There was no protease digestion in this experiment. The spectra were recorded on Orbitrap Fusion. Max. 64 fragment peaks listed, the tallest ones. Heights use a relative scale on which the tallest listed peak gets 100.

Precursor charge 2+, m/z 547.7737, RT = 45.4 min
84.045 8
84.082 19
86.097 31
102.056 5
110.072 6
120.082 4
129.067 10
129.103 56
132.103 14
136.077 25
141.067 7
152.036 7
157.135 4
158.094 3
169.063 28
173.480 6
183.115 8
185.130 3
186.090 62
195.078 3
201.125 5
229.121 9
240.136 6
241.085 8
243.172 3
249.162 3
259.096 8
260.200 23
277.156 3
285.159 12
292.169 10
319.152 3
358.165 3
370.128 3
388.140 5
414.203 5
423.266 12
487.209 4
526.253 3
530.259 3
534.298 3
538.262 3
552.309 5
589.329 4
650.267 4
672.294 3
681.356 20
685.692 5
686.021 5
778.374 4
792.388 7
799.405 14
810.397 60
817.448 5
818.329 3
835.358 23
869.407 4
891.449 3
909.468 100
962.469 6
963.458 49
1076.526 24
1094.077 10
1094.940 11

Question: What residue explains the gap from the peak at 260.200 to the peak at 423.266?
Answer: Observed 163.066, residue mass 163.063, matched to tyrosine (Y).

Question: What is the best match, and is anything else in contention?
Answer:
  GQVEEEYKL	99%

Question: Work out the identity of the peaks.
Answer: y1 = 132.103, y2 = 260.200, y3 = 423.266, y4 = 552.309, y5 = 681.356, y6 = 810.397, y7 = 909.468, b2 = 186.090, b3 = 285.159, b4 = 414.203, b6 = 672.294, b7 = 835.358, b8 = 963.458, y2-NH3 = 243.172, y4-H2O = 534.298, y6-H2O = 792.388, y7-H2O = 891.449, b2-NH3 = 169.063, b7-NH3 = 818.329, a2 = 158.094, int(VE-CO) = 201.125, int(VE) = 229.121, int(EE-H2O) = 241.085, int(EE) = 259.096, int(YK) = 292.169, int(VEE) = 358.165, int(EEE-H2O) = 370.128, int(EEE) = 388.140, int(VEEE) = 487.209, immonium E-H2O = 84.045, immonium K-NH3 = 84.082, immonium L/I = 86.097, immonium E = 102.056, immonium Y = 136.077

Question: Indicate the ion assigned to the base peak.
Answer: The ion observed at m/z 909.468 is y7. It represents the last 7 residues (VEEEYKL), charge 1+.

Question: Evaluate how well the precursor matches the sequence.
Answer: We calculate m/z 547.7719, so the error is +3.4 ppm.

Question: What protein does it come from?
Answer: TBC1 domain family member 16 (TBC1D16, Q8TBP0), residues 409 to 417.